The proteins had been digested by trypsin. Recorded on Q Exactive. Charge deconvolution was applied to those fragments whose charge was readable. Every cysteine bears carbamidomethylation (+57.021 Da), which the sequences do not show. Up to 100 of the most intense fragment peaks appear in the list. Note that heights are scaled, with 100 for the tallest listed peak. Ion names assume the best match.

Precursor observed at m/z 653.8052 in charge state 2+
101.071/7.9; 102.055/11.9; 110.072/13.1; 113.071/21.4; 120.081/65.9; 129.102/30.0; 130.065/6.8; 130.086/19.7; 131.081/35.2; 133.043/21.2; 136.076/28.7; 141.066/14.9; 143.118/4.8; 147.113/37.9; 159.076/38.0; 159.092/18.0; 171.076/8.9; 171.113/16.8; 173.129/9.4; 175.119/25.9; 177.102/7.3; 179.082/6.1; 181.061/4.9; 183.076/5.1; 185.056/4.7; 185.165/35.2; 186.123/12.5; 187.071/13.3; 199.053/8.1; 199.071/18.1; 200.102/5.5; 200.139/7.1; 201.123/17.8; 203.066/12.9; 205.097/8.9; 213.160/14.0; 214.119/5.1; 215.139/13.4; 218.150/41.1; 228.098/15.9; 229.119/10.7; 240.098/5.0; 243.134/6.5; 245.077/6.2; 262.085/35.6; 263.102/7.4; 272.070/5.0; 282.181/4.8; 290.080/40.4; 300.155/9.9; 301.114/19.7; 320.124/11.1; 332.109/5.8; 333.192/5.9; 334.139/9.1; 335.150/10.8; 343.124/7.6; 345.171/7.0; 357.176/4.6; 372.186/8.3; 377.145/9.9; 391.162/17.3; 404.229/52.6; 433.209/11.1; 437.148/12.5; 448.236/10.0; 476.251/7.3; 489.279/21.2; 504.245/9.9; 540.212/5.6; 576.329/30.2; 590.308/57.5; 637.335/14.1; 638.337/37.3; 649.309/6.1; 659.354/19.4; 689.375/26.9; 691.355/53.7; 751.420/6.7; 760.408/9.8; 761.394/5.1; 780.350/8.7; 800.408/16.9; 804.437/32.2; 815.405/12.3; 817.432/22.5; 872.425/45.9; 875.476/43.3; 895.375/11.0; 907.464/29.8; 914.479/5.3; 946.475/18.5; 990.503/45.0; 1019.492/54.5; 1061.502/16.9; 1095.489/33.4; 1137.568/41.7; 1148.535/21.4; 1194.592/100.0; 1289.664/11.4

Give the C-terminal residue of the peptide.
Lysine, i.e. K.

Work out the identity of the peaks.
147.113 = y1; 218.150 = y2; 404.229 = y3; 590.308 = y4; 689.375 = y5; 817.432 = y6; 946.475 = y7; 1061.502 = y8; 1148.535 = y9; 159.076 = b2; 129.102 = y1-H2O; 130.086 = y1-NH3; 200.139 = y2-H2O; 201.123 = y2-NH3; 800.408 = y6-NH3; 141.066 = b2-H2O; 228.098 = b3-H2O; 343.124 = b4-H2O; 131.081 = a2; 332.109 = int SDE; 357.176 = int EQV; 101.071 = imm Q; 102.055 = imm E; 159.092 = imm W

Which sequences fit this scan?
GTSDEQVWWAK
Reliability: very strong